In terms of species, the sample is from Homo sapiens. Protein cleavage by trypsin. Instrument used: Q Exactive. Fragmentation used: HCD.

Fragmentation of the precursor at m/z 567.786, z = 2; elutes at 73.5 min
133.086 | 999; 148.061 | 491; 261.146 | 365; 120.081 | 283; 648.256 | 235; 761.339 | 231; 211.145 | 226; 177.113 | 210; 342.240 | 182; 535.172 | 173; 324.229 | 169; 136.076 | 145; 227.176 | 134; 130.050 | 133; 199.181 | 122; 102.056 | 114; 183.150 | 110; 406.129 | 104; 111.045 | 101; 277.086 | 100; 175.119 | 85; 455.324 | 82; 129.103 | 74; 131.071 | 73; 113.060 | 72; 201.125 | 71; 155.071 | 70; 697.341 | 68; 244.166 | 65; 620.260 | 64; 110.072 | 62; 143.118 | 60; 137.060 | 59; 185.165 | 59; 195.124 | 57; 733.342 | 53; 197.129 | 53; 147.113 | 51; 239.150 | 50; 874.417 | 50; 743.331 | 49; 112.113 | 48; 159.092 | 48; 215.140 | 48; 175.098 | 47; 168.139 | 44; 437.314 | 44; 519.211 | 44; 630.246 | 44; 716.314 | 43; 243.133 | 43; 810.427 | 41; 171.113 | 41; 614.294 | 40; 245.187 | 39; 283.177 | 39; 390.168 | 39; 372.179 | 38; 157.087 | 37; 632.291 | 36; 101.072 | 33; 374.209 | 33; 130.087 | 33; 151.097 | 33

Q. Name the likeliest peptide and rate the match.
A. M[+15.9949]EEEILLLE
Posterior probability: 99%

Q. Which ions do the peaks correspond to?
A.
* 102.06 = imm. E
* 130.05 = y1-H2O
* 148.06 = y1
* 243.13 = y2-H2O
* 261.15 = y2
* 277.09 = b2
* 372.18 = EEI internal
* 406.13 = b3
* 535.17 = b4
* 620.26 = a5
* 630.25 = b5-H2O
* 648.26 = b5
* 697.34 = b6-CH4SO
* 733.34 = a6
* 743.33 = b6-H2O
* 761.34 = b6
* 810.43 = b7-CH4SO
* 874.42 = b7

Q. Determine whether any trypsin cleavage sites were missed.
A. No missed sites.

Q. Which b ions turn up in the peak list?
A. b2, b3, b4, b5, b6 and b7.

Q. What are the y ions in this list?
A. y1 and y2.

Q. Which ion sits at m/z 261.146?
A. At m/z 261.146 the ion is y2, which denotes the last 2 residues (LE), charge 1+.